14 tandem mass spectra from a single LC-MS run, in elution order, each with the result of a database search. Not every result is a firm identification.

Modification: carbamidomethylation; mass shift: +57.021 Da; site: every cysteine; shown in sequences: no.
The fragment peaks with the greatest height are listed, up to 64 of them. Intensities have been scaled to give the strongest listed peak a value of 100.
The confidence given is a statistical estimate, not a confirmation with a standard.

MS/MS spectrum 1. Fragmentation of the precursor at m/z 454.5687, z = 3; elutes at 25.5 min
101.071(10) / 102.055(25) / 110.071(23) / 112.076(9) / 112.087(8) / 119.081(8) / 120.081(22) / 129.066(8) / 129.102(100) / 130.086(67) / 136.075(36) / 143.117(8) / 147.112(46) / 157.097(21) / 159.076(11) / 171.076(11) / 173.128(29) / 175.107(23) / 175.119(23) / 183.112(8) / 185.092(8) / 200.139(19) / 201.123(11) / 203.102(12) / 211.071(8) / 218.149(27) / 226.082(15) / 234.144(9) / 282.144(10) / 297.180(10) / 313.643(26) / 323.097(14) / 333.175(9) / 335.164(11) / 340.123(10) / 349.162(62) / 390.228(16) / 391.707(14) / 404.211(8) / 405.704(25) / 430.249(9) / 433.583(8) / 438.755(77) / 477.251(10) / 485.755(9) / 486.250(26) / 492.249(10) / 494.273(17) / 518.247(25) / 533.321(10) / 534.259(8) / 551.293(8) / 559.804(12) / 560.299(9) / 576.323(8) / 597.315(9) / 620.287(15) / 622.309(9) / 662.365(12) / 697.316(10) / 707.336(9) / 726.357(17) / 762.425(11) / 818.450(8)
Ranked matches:
1. ENNQPSVVYRR (0.99)
Mods: none; Precursor mass error: -0.4 ppm
Peak annotations: 175.119 y1 | 297.180 y4^2 | 390.228 y6^2 | 438.755 y7^2 | 559.804 y9^2 | 477.251 y3-17 | 576.323 y4-17 | 762.425 y6-17 | 494.273 y8-17^2 | 551.293 y9-17^2 | 226.082 b2-18 | 340.123 b3-18 | 102.055 a1 | 101.071 imm Q | 112.087 imm R-17 | 136.075 imm Y

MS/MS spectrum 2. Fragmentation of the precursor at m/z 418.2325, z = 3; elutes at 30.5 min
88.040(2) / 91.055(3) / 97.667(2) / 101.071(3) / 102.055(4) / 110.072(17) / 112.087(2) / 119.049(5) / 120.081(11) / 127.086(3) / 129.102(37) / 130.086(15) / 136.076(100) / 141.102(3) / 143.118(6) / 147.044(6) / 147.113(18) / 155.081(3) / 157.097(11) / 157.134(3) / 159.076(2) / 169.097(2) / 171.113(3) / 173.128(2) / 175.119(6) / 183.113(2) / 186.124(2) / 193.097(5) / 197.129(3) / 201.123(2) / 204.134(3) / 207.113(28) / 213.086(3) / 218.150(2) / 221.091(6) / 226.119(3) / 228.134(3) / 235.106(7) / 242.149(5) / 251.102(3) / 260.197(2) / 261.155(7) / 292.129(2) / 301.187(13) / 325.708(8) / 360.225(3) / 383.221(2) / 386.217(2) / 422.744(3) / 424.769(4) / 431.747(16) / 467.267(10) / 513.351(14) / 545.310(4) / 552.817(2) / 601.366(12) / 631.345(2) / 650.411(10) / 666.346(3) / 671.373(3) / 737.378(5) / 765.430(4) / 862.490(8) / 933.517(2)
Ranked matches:
1. YGVAPDHPRIK (0.99)
Mods: none; Precursor mass error: +2.6 ppm
Peak annotations: 147.113 y1 | 260.197 y2 | 513.351 y4 | 650.411 y5 | 325.708 y5^2 | 765.430 y6 | 383.221 y6^2 | 862.490 y7 | 431.747 y7^2 | 933.517 y8 | 467.267 y8^2 | 545.310 y10^2 | 221.091 b2 | 129.102 y1-18 | 130.086 y1-17 | 422.744 y7-18^2 | 193.097 a2 | 141.102 int. AP-28 | 143.118 int. VA-28 | 157.097 int. GV | 169.097 int. AP | 171.113 int. VA | 213.086 int. PD | 228.134 int. GVA | 88.040 imm D | 110.072 imm H | 112.087 imm R-17 | 136.076 imm Y

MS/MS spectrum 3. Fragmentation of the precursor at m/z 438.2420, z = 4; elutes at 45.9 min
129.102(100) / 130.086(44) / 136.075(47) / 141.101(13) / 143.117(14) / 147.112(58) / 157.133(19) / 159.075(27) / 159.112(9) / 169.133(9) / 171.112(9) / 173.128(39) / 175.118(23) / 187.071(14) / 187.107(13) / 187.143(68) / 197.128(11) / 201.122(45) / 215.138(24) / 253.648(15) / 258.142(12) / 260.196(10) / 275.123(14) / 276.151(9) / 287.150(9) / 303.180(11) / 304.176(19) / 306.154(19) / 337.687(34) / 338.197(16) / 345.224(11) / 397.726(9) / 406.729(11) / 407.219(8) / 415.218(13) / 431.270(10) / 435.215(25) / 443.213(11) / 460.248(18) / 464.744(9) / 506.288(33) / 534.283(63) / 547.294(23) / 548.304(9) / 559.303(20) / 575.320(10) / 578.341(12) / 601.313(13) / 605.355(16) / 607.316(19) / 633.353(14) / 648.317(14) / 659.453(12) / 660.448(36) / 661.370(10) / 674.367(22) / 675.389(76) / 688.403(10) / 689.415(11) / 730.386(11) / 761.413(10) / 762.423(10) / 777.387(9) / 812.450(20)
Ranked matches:
1. FRMVVPAHHPFAGRK (0.99)
Mods: none; Precursor mass error: -1.2 ppm
Peak annotations: 147.112 y1 | 431.270 y4 | 578.341 y5 | 675.389 y6 | 338.197 y6^2 | 812.450 y7 | 406.729 y7^2 | 559.303 y10^2 | 304.176 b2 | 435.215 b3 | 534.283 b4 | 633.353 b5 | 129.102 y1-18 | 130.086 y1-17 | 287.150 b2-17 | 407.219 a3 | 506.288 a4 | 605.355 a5 | 306.154 int. PAH | 443.213 int. PAHH

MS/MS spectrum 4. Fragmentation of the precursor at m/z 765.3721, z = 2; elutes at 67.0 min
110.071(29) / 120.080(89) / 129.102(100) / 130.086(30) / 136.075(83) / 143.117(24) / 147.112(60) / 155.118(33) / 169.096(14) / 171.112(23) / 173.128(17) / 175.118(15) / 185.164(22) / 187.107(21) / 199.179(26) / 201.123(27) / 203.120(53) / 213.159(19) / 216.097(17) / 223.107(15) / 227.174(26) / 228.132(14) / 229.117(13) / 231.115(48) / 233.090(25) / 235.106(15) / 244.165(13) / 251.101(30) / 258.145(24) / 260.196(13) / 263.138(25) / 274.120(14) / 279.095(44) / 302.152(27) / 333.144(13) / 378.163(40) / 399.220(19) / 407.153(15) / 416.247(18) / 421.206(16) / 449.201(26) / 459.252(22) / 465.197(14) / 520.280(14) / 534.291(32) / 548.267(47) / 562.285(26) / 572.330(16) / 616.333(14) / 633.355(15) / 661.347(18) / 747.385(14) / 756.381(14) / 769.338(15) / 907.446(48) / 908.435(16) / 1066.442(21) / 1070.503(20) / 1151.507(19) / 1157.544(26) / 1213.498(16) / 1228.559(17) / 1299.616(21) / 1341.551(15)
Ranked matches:
1. VMAASYGYDISGPAK (0.99)
Mods: none; Precursor mass error: +4.2 ppm
Peak annotations: 147.112 y1 | 459.252 y5 | 572.330 y6 | 907.446 y9 | 1070.503 y10 | 1157.544 y11 | 1228.559 y12 | 1299.616 y13 | 231.115 b2 | 302.152 b3 | 129.102 y1-18 | 130.086 y1-17 | 201.123 y2-17 | 203.120 a2 | 258.145 int. ISG | 274.120 int. MAA | 449.201 int. GYDI | 136.075 imm Y

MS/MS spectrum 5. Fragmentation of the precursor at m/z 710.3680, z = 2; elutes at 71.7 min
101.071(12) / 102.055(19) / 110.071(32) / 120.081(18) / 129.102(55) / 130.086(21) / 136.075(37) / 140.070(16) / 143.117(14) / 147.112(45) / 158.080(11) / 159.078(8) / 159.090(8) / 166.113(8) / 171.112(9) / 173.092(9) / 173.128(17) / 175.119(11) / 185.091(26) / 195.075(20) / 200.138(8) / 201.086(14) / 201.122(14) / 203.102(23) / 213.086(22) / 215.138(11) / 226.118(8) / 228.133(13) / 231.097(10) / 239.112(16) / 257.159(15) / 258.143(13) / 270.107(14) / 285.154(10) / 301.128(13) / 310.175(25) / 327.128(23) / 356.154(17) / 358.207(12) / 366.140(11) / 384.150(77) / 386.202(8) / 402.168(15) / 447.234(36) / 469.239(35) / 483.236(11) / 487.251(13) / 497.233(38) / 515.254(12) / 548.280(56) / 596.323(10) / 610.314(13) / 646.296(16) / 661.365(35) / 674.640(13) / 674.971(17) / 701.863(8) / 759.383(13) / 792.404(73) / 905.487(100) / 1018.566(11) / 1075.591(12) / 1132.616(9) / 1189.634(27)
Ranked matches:
1. ETGGGIIMITHYK (0.99)
Mods: none; Precursor mass error: -0.9 ppm
Peak annotations: 147.112 y1 | 310.175 y2 | 447.234 y3 | 548.280 y4 | 661.365 y5 | 792.404 y6 | 905.487 y7 | 1018.566 y8 | 1075.591 y9 | 1132.616 y10 | 1189.634 y11 | 231.097 b2 | 129.102 y1-18 | 130.086 y1-17 | 213.086 b2-18 | 270.107 b3-18 | 327.128 b4-18 | 384.150 b5-18 | 497.233 b6-18 | 610.314 b7-18 | 102.055 a1 | 203.102 a2 | 143.117 int. GI-28 | 159.078 int. TG | 171.112 int. GI | 215.138 int. IT | 228.133 int. GGI | 239.112 int. TH | 285.154 int. GGGI | 301.128 int. HY | 483.236 int. MITH | 110.071 imm H | 136.075 imm Y

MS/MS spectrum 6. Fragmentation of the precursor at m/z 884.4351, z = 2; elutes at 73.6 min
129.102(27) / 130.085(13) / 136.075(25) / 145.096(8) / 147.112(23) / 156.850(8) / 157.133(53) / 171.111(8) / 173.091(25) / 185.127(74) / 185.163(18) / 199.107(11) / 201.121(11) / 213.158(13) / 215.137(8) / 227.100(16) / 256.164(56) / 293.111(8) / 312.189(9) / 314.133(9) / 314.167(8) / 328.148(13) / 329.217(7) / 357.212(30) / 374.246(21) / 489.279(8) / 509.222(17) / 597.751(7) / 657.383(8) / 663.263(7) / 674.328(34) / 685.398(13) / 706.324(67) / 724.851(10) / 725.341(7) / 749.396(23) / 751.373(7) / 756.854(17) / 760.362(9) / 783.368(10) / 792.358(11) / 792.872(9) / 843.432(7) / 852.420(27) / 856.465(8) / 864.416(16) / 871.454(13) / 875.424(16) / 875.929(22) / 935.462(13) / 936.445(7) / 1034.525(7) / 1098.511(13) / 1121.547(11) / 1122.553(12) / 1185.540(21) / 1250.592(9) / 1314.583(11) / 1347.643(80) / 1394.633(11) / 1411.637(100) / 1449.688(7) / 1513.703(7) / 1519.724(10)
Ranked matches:
1. AIATPESYADM[Oxidation]LDRAK (0.50)
2. AIATPESYADM[Oxidation]IDRAK (0.50)
Peak annotations, assuming the first: 147.112 y1 | 374.246 y3 | 489.279 y4 | 749.396 y6 | 864.416 y7 | 935.462 y8 | 1098.511 y9 | 1185.540 y10 | 1314.583 y11 | 1411.637 y12 | 706.324 y12^2 | 756.854 y13^2 | 792.358 y14^2 | 185.127 b2 | 256.164 b3 | 357.212 b4 | 1394.633 b13 | 129.102 y1-18 | 130.085 y1-17 | 201.121 y2-17 | 685.398 y6-64 | 871.454 y8-64 | 1034.525 y9-64 | 1121.547 y10-64 | 1250.592 y11-64 | 1347.643 y12-64 | 674.328 y12-64^2 | 724.851 y13-64^2 | 1519.724 y14-64 | 760.362 y14-64^2 | 783.368 y14-18^2 | 157.133 a2 | 329.217 a4 | 875.424 p-18^2 | 875.929 p-17^2 | 145.096 int. AT-28 | 171.111 int. TP-28 | 173.091 int. AT | 199.107 int. TP | 227.100 int. PE | 314.133 int. PES | 328.148 int. TPE | 136.075 imm Y | 1122.553 y10-64 M+1

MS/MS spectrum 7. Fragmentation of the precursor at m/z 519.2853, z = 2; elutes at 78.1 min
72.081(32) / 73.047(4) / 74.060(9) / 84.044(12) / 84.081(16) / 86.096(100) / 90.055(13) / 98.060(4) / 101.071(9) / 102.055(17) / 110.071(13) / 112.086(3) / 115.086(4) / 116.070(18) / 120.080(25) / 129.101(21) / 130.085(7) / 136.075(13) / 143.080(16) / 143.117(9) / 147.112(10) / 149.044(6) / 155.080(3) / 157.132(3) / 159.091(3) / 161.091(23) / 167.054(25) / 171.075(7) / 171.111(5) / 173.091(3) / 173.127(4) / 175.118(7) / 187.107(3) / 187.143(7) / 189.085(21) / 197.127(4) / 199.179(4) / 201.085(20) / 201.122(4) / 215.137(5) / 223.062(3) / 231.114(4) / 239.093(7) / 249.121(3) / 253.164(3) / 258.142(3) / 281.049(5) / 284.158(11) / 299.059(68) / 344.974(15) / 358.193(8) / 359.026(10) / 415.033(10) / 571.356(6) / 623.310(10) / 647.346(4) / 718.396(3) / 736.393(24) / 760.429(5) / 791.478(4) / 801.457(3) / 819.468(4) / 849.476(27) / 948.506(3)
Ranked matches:
1. STLLRFTEA (0.99)
Mods: none; Precursor mass error: +0.7 ppm
Peak annotations: 90.055 y1 | 623.310 y5 | 736.393 y6 | 849.476 y7 | 189.085 b2 | 571.356 b5 | 819.468 b7 | 948.506 b8 | 201.085 y2-18 | 171.075 b2-18 | 284.158 b3-18 | 801.457 b7-18 | 161.091 a2 | 74.060 imm T | 84.044 imm E-18 | 86.096 imm L/I | 102.055 imm E | 112.086 imm R-17 | 120.080 imm F

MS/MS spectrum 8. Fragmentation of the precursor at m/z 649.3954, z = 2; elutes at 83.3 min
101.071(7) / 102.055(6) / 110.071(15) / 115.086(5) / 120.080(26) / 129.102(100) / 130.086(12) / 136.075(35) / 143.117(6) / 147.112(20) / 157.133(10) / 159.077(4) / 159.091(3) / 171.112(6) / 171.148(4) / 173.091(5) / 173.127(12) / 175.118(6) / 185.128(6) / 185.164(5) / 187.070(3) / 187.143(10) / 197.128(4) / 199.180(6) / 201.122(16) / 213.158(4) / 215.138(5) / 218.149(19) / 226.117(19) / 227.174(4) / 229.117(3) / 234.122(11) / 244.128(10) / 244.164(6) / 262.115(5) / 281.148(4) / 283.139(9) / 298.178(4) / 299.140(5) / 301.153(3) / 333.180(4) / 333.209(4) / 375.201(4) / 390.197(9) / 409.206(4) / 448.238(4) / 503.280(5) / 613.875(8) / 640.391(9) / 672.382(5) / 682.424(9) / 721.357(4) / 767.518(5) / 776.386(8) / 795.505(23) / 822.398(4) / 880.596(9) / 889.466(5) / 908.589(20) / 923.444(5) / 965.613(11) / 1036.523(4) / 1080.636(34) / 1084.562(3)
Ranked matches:
1. ALVRELLLGDKA (0.99)
Mods: none; Precursor mass error: -0.2 ppm
Peak annotations: 218.149 y2 | 390.197 y4 | 503.280 y5 | 613.875 y11^2 | 185.128 b2 | 682.424 b6 | 795.505 b7 | 908.589 b8 | 965.613 b9 | 1080.636 b10 | 201.122 y2-17 | 157.133 a2 | 880.596 a8 | 640.391 p-18^2 | 102.055 imm E

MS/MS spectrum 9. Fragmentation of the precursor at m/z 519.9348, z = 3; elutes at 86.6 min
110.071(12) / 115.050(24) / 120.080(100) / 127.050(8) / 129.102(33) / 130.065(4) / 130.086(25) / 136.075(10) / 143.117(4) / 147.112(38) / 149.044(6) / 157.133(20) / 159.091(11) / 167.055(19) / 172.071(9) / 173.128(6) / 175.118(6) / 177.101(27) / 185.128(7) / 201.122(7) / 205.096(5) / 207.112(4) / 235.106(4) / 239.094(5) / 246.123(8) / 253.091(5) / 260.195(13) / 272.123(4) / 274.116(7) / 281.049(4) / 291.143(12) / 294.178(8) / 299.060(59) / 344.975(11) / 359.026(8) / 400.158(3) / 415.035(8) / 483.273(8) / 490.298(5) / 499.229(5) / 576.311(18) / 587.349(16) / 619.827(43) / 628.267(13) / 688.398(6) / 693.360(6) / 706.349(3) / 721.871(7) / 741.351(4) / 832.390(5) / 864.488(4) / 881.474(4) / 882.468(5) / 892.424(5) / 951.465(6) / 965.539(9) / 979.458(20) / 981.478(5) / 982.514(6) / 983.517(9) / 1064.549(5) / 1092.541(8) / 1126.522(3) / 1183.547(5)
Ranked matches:
1. HDFVEIETPTLTR (0.98)
Mods: none; Precursor mass error: -0.6 ppm
Peak annotations: 175.118 y1 | 490.298 y4 | 587.349 y5 | 294.178 y5^2 | 688.398 y6 | 253.091 b2 | 127.050 b2^2 | 400.158 b3 | 499.229 b4 | 628.267 b5 | 741.351 b6 | 110.071 imm H | 120.080 imm F

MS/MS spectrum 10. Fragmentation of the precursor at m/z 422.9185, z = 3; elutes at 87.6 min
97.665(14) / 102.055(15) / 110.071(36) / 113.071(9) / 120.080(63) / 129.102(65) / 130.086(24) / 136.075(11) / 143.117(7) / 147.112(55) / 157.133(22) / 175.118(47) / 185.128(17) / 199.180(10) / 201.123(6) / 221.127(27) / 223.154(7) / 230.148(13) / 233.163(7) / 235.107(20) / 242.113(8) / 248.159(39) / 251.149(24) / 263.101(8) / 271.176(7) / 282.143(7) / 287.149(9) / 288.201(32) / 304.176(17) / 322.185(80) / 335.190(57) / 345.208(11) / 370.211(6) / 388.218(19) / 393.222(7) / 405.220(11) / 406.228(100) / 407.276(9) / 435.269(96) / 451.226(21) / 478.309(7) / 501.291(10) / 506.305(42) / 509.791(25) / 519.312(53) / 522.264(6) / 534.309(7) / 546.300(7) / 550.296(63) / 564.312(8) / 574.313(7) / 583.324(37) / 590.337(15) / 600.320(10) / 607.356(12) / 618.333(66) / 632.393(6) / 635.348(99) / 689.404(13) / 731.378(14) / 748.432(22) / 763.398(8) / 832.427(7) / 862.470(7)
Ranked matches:
1. AIHLAEILASTK (0.99)
Mods: none; Precursor mass error: -0.5 ppm
Peak annotations: 147.112 y1 | 248.159 y2 | 335.190 y3 | 406.228 y4 | 519.312 y5 | 632.393 y6 | 185.128 b2 | 322.185 b3 | 435.269 b4 | 506.305 b5 | 635.348 b6 | 748.432 b7 | 129.102 y1-18 | 130.086 y1-17 | 230.148 y2-18 | 388.218 y4-18 | 304.176 b3-18 | 501.291 b10-18^2 | 157.133 a2 | 407.276 a4 | 478.309 a5 | 607.356 a6 | 223.154 int. IH-28 | 251.149 int. IH | 451.226 int. HLAE | 102.055 imm E | 110.071 imm H

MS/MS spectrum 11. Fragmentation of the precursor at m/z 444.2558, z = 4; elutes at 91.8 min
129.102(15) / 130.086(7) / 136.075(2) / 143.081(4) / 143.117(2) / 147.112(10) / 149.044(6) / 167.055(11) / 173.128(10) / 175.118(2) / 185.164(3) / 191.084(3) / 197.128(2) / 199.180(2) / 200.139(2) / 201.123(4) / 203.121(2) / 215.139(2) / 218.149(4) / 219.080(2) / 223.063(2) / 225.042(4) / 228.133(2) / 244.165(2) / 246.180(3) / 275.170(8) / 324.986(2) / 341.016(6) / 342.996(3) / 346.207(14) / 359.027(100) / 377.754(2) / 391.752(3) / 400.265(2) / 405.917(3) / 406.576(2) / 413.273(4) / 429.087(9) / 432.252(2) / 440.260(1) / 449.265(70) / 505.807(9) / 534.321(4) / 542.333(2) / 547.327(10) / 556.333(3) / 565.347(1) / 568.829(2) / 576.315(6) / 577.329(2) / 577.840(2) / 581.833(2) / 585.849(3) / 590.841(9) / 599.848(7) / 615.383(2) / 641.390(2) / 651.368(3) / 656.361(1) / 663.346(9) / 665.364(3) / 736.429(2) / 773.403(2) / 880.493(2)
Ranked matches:
1. GRRLVSLDLTSMVAGAK (0.99)
Mods: none; Precursor mass error: +0.6 ppm
Peak annotations: 147.112 y1 | 218.149 y2 | 275.170 y3 | 346.207 y4 | 576.315 y6 | 663.346 y7 | 391.752 b7^2 | 449.265 b8^2 | 505.807 b9^2 | 556.333 b10^2 | 599.848 b11^2 | 665.364 b12^2 | 129.102 y1-18 | 130.086 y1-17 | 200.139 y2-18 | 201.123 y2-17 | 880.493 b8-17 | 440.260 b8-18^2 | 547.327 b10-18^2 | 590.841 b11-18^2 | 656.361 b12-18^2 | 191.084 int. SM-28 | 197.128 int. LT-18 | 215.139 int. LT | 219.080 int. SM | 228.133 int. VAG | 413.273 int. LVSL

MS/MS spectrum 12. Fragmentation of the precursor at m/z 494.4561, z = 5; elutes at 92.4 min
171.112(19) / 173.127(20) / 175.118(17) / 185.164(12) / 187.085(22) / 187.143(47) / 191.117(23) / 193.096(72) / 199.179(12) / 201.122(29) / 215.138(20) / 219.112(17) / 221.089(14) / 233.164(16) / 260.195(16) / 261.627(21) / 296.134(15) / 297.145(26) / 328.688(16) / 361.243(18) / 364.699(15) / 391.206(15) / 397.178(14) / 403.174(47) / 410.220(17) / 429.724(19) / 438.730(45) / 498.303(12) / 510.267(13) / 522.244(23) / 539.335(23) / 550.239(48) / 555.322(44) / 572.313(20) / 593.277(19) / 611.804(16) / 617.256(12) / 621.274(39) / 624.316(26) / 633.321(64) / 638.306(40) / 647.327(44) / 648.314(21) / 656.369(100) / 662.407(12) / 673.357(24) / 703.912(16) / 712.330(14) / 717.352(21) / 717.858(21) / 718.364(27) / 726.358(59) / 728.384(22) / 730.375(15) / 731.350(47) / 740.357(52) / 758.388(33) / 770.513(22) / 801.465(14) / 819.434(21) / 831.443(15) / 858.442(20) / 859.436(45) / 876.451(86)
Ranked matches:
1. MRDFATSLRSGAWLGYTGHTIK (0.99)
Mods: none; Precursor mass error: +0.4 ppm
Peak annotations: 260.195 y2 | 361.243 y3 | 498.303 y4 | 555.322 y5 | 656.369 y6 | 328.688 y6^2 | 819.434 y7 | 410.220 y7^2 | 876.451 y8 | 438.730 y8^2 | 403.174 b3 | 550.239 b4 | 621.274 b5 | 611.804 b11^2 | 647.327 b12^2 | 740.357 b13^2 | 858.442 y8-18 | 859.436 y8-17 | 429.724 y8-18^2 | 638.306 b12-18^2 | 731.350 b13-18^2 | 522.244 a4 | 171.112 int. LG | 173.127 int. SL-28 | 187.143 int. TI-28 | 191.117 int. FA-28 | 193.096 int. GY-28 | 201.122 int. SL | 215.138 int. TI | 219.112 int. FA | 221.089 int. GY | 296.134 int. TGH | 397.178 int. TGHT

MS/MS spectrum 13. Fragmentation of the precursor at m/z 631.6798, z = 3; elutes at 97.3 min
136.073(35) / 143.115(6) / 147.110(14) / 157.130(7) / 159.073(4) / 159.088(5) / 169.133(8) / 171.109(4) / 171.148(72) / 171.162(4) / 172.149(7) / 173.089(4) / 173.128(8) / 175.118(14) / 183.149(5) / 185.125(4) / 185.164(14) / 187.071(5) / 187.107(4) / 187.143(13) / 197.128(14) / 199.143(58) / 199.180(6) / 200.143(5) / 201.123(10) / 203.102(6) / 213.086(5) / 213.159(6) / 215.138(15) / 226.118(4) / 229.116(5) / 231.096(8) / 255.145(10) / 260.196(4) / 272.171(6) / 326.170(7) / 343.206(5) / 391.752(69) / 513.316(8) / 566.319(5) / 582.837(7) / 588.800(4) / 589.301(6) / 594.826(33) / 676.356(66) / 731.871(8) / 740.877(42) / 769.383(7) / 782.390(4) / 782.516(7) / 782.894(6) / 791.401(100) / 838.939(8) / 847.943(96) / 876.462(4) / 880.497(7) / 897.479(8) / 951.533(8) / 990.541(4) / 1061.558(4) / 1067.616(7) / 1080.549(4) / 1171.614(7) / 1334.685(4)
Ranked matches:
1. VVITEYGYADLRGLAPR (0.99)
Mods: none; Precursor mass error: +1.0 ppm
Peak annotations: 175.118 y1 | 272.171 y2 | 343.206 y3 | 513.316 y5 | 391.752 y7^2 | 566.319 y10^2 | 594.826 y11^2 | 676.356 y12^2 | 740.877 y13^2 | 791.401 y14^2 | 847.943 y15^2 | 897.479 y16^2 | 199.143 b2 | 255.145 y2-17 | 880.497 y8-17 | 951.533 y9-17 | 1171.614 y11-17 | 1334.685 y12-17 | 731.871 y13-18^2 | 782.390 y14-18^2 | 782.894 y14-17^2 | 838.939 y15-18^2 | 171.148 a2 | 185.164 int. VI-28 | 187.071 int. AD | 187.143 int. IT-28 | 197.128 int. IT-18 | 201.123 int. DL-28 | 203.102 int. TE-28 | 213.086 int. TE-18 | 213.159 int. VI | 215.138 int. IT | 229.116 int. DL | 231.096 int. TE | 136.073 imm Y

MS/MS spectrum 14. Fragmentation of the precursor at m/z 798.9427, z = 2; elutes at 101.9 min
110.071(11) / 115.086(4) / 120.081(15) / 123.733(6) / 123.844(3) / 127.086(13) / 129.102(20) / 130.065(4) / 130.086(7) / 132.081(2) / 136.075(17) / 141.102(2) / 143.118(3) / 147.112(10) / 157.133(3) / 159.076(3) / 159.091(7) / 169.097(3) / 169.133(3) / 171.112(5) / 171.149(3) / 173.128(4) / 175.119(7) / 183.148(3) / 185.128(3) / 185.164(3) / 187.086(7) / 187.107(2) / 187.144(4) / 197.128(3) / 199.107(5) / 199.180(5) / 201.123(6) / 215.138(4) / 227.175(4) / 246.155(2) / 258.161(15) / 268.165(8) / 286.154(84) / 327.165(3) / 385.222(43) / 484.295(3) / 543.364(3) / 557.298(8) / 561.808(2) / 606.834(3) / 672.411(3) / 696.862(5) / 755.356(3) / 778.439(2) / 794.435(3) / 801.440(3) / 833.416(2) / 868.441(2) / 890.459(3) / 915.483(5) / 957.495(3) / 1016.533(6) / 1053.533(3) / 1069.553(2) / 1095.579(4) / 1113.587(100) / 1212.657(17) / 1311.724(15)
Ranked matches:
1. VWVVPTNEELAIAR (0.99)
Mods: none; Precursor mass error: +2.3 ppm
Peak annotations: 175.119 y1 | 246.155 y2 | 543.364 y5 | 801.440 y7 | 915.483 y8 | 1016.533 y9 | 1113.587 y10 | 557.298 y10^2 | 1212.657 y11 | 606.834 y11^2 | 1311.724 y12 | 286.154 b2 | 385.222 b3 | 484.295 b4 | 1095.579 y10-18 | 258.161 a2 | 157.133 int. LA-28 | 169.133 int. VP-28 | 171.112 int. PT-28 | 185.128 int. LA | 197.128 int. VP | 199.107 int. PT | 159.091 imm W

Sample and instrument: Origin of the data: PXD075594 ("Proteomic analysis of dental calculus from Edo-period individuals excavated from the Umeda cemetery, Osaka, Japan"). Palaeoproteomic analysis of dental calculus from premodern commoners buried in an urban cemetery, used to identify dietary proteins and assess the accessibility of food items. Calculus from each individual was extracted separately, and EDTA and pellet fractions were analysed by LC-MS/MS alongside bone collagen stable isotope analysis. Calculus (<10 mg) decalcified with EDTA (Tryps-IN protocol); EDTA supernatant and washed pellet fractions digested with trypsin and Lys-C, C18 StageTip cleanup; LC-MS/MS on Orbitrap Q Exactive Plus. Sample conditions: organism: Homo sapiens; material: dental calculus (archaeological). Digestion was done with trypsin. Run on Q Exactive Plus, fragmented with HCD.